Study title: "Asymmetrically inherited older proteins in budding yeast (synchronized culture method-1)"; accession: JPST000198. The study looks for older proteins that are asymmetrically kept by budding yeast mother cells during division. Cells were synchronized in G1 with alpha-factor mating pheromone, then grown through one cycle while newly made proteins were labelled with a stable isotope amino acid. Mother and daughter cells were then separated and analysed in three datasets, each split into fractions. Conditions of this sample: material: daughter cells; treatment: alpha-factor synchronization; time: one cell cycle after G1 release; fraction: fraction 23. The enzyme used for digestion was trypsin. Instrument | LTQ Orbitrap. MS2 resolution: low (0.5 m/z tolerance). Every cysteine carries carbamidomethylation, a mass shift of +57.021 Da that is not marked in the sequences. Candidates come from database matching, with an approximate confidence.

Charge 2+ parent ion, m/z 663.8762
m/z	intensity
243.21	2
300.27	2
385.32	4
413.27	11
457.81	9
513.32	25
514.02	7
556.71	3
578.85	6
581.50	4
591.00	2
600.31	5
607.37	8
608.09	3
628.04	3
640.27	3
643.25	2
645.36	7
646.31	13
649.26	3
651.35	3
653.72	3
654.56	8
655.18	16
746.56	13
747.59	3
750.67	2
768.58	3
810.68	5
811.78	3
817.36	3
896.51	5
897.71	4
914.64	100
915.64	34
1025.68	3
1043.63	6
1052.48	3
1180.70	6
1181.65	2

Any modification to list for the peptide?
Negative.

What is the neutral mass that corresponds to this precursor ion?
The calculation (m/z − 1.00728) × 2 returns 1325.738 Da.

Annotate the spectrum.
649.26 y5, 746.56 y6, 914.64 y8, 457.81 y8²⁺, 1043.63 y9, 578.85 y10²⁺, 607.37 y11²⁺, 413.27 b4, 581.50 b6, 1052.48 b10, 1180.70 b11, 896.51 y8-H2O, 1025.68 y9-H2O, 513.32 y9-H2O²⁺, 385.32 a4, 655.18 parent-H2O²⁺, 747.59 y6 M+1, 915.64 y8 M+1, 1181.65 b11 M+1

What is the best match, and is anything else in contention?
LGIEPAPCTLKK
Assignment confidence: 0.99

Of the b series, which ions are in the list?
b4, b6, b10 and b11.